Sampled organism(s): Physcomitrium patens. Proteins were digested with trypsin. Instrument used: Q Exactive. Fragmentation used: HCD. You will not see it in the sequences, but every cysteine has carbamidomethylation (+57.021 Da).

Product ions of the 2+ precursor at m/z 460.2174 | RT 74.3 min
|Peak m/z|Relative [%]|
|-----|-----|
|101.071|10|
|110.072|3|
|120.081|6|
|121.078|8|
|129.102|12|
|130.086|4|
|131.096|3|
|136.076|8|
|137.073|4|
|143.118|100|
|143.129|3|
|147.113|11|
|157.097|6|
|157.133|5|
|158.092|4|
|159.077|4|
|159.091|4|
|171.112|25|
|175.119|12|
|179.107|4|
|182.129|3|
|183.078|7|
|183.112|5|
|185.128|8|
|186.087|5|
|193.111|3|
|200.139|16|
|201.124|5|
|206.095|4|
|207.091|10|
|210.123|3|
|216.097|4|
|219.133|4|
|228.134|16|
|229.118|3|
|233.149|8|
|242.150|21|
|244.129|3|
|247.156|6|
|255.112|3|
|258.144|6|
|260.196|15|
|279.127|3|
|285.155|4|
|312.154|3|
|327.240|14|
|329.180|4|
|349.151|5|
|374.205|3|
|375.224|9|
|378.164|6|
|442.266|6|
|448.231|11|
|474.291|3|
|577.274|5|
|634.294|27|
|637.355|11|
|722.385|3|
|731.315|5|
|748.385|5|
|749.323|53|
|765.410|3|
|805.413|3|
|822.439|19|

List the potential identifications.
GIDGESWR
Probability: 0.98
Lower-ranked matches: n/a

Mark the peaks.
y1 175.12, y3 448.23, y4 577.27, y5 634.29, y6 749.32, b2 171.11, y1-17 158.09, y6-18 731.32, a2 143.12, a3 258.14, int. ID-28 201.12, int. ID 229.12, W immonium 159.09

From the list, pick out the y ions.
y1, y3, y4, y5 and y6.

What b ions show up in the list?
b2.

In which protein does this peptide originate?
Uncharacterized protein (LOC112292928, A0A2K1JC80), residues 145 to 152.